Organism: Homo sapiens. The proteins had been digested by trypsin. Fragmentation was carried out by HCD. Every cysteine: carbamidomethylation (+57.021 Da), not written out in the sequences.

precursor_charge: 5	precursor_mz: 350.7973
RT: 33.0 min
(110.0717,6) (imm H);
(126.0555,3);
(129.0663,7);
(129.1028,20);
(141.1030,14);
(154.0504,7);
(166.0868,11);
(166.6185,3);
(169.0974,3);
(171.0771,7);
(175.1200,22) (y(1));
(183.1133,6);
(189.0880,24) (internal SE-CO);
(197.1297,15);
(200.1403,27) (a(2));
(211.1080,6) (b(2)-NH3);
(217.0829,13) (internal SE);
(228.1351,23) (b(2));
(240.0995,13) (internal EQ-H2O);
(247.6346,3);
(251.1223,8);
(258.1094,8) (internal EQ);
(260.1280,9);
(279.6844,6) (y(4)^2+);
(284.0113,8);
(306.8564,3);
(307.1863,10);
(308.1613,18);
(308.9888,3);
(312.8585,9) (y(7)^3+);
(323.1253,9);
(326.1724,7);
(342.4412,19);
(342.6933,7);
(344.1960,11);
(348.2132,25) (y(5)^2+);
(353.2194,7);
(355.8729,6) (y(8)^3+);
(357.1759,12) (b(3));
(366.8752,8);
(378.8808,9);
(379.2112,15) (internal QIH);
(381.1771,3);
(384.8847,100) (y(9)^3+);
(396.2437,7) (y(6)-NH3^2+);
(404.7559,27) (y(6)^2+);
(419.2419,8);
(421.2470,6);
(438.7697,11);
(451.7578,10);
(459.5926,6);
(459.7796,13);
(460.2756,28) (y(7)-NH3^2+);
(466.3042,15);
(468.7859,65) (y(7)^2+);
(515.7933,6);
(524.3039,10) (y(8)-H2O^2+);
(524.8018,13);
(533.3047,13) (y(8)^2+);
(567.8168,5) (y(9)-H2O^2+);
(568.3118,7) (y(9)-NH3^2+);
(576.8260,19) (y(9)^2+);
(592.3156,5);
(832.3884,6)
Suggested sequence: NLEQISEQIHARRR (firm, 99%)
Molecular formula: C72H124N28O23; Precursor error: +6.1 ppm; Cleavages seen: 9 of 13; From protein: SH3 domain-binding protein 5-like (SH3BP5L, Q7L8J4); Position in protein: 263-276; Species: Homo sapiens; Measured neutral mass: 1748.950 Da; Stretches of unproven order: N1-L2, Q4-I5, A11-R13